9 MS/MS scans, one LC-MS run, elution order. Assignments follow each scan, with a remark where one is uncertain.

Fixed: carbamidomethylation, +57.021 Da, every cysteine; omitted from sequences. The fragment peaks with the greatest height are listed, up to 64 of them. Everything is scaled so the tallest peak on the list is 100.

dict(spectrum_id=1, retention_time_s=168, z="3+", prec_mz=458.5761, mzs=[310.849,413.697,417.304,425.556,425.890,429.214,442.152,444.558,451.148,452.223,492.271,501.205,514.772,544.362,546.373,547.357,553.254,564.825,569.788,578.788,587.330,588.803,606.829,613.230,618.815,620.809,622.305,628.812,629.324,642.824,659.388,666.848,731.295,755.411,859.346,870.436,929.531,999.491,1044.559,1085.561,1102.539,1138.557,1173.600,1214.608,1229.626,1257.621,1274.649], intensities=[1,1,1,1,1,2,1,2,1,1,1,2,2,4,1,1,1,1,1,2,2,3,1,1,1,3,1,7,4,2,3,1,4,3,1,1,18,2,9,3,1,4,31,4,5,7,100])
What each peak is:
y10³⁺	425.556
y10³⁺ M+1	425.890
internal-DNRD	501.205
y4	544.362
y9-NH3²⁺	578.788
y5	659.388
y7	929.531
y8	1044.559
y9	1173.600
y10-NH3	1257.621
y10	1274.649
Match: VTEDNRDQLKR (strong, 85%) / none of these (very weak, 15%)

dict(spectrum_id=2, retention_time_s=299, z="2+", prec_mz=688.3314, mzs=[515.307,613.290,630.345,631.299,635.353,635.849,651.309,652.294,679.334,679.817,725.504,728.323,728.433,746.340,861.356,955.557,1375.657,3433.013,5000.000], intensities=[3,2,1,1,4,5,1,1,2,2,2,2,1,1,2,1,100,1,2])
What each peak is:
y4	515.307
b7-H2O	613.290
b7	631.299
y12-NH3²⁺	651.309
p-H2O²⁺	679.334
p-NH3²⁺	679.817
b8-H2O	728.323
b8	746.340
b9	861.356
p	1375.657
Match: GATSSNLDDRPSR (weak, 45%) / GATSSNIDDRPSR (weak, 45%)

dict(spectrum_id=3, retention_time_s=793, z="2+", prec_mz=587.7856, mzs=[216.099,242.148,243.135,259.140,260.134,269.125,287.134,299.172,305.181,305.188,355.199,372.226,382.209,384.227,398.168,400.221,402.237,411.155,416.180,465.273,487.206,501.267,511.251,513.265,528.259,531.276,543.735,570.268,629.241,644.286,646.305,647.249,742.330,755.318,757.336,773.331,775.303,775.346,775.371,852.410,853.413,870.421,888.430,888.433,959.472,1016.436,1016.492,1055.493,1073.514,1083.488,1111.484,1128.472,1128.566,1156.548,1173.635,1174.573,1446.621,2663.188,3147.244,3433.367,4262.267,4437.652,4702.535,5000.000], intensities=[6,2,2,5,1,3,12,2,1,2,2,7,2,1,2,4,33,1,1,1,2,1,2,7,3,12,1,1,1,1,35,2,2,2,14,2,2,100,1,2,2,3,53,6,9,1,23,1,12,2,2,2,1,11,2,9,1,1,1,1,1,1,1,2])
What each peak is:
b3	216.099
internal-GAI	242.148
a4	259.140
b4-H2O	269.125
b4	287.134
internal-GGAI	299.172
a5	372.226
b5-H2O	382.209
b5	400.221
y7-H2O	757.336
y7	775.346
y8-H2O	870.421
y8	888.430
y9	959.472
y10	1016.492
y11-H2O	1055.493
y11	1073.514
Match: TGGAIDDEPATK (weak, 55%) / TGGAIDEDPATK (very weak, 30%)

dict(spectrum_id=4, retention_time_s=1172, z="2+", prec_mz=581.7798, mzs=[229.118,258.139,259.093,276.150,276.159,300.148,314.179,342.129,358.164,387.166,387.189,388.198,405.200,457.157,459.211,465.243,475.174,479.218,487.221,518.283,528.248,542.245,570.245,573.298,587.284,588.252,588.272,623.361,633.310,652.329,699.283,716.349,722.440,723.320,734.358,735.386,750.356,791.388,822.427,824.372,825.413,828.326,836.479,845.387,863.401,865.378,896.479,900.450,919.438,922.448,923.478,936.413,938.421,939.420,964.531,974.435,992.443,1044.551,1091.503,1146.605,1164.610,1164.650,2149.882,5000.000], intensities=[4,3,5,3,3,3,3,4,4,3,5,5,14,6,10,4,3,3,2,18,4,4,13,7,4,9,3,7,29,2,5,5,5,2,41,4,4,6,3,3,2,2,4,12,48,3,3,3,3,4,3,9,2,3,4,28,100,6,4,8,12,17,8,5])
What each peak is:
internal-VE	229.118
internal-EE	259.093
y2	276.159
internal-VEE	358.164
y3-H2O	387.189
y3	405.200
internal-VEET	459.211
y4	518.283
y5	633.310
y6-H2O	716.349
y6	734.358
y7-H2O	845.387
y7	863.401
y8-H2O	974.435
y8	992.443
y9	1091.503
Match: AVEETDLEEK (very strong, 99%)

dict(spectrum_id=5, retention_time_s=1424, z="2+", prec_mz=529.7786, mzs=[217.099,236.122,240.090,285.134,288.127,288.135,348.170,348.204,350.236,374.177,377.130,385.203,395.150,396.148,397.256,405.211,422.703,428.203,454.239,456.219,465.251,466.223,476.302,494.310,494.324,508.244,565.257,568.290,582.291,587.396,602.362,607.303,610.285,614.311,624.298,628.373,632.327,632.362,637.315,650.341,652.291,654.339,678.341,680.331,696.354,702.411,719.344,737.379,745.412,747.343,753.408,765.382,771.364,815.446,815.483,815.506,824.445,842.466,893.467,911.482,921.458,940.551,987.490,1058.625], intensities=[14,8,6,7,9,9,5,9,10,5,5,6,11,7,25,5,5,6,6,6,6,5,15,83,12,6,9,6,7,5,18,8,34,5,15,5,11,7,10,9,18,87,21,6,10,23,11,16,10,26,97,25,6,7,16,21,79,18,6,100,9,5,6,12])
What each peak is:
b2-H2O	217.099
b3-H2O	288.135
internal-PHL	348.204
internal-CPH	395.150
y3	397.256
b4	405.211
y4-H2O	476.302
y4	494.310
y5-NH3	637.315
y5	654.339
y6	753.408
y7	824.445
y8-H2O	893.467
y8	911.482
Match: FSAVCPHLK (very strong, 99%)

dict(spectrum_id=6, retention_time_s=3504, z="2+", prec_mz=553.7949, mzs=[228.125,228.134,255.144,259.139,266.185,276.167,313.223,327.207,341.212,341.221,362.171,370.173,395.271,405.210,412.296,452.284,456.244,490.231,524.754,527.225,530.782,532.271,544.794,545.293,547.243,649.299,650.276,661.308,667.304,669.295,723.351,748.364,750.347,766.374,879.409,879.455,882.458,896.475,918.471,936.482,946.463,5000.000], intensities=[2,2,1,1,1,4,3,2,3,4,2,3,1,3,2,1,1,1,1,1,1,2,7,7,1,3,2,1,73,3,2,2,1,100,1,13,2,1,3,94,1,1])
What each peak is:
b3	228.134
y2-NH3	259.139
y2	276.167
a4	313.223
b4	341.221
p-H2O²⁺	544.794
p-H2O²⁺ M+1	545.293
y5-H2O	649.299
y5-NH3	650.276
y5	667.304
y6-H2O	748.364
y6	766.374
y7	879.455
y8-H2O	918.471
y8	936.482
Match: GIGLVEFDTR (strong, 95%)

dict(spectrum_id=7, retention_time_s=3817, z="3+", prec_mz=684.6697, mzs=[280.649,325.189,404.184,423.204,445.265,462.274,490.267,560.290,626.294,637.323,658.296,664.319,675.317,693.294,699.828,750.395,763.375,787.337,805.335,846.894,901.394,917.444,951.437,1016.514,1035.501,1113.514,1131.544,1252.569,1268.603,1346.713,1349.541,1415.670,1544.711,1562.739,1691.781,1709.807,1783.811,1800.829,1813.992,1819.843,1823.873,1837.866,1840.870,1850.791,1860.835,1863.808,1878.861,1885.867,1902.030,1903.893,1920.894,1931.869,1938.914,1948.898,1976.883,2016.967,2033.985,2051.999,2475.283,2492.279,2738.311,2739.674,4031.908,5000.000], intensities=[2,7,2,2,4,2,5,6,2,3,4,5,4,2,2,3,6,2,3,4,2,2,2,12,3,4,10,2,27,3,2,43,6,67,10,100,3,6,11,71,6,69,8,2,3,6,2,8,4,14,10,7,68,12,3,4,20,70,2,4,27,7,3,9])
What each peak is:
y4²⁺	280.649
b3-H2O	325.189
internal-QFF	423.204
y3	445.265
a4	462.274
b4	490.267
y4	560.290
y10-NH3²⁺	626.294
y5-NH3	658.296
y5	675.317
y11-NH3²⁺	699.828
y6-NH3	787.337
y13-NH3²⁺	846.894
y7	917.444
y8	1016.514
y9	1131.544
y10	1268.603
y11	1415.670
y12	1562.739
y13	1709.807
y14-H2O	1819.843
y14	1837.866
y15-H2O	1920.894
y15	1938.914
p	2051.999
Match: LTQFFFHDVLEDDRNR (very strong, 99%)

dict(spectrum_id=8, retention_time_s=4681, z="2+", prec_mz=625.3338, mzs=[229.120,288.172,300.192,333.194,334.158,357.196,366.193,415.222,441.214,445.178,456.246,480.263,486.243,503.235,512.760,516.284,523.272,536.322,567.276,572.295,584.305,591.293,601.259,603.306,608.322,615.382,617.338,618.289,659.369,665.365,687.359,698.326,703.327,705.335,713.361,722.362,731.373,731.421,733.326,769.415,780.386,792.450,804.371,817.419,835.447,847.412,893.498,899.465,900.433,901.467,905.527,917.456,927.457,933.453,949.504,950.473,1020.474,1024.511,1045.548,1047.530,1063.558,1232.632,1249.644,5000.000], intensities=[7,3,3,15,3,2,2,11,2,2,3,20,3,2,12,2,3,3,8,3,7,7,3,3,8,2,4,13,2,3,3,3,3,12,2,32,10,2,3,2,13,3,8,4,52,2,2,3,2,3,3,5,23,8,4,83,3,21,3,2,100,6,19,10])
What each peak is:
internal-LD	229.120
b3	300.192
y2	333.194
internal-FW	334.158
b4	415.222
internal-LDLN	456.246
y3	480.263
y8-H2O²⁺	523.272
y4-NH3	591.293
y4	608.322
y5-NH3	705.335
y5	722.362
y6	835.447
b8-H2O	899.465
b8-NH3	900.433
y7-NH3	933.453
y7	950.473
y8-H2O	1045.548
y8	1063.558
Match: SVLDLNQFWK (very strong, 99%)

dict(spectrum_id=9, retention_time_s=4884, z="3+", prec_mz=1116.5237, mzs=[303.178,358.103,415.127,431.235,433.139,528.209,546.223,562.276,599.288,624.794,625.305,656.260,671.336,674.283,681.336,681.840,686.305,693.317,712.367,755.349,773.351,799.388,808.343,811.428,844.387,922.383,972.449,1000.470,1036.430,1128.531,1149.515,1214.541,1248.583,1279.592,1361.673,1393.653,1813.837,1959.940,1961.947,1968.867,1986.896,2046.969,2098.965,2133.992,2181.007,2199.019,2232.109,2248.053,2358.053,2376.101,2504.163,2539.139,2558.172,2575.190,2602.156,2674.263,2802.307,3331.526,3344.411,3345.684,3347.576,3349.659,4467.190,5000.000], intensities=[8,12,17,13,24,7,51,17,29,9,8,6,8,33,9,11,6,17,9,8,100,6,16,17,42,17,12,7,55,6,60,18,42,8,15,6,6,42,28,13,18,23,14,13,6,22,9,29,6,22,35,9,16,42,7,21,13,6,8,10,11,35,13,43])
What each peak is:
y2	303.178
y3	431.235
y4	562.276
y5	693.317
y6	808.343
y7	922.383
y8	1036.430
p	3347.576
Match: [+42.0106]-DSGLQVSQQSSSPTTGGNVIVLNNNDMMQQR (weak, 55%) / none of these (weak, 45%)

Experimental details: The biological material was derived from Adineta vaga. Experimental condition: material: whole animal soluble protein extract. Proteolytic enzyme: trypsin. Spectra from timsTOF Pro.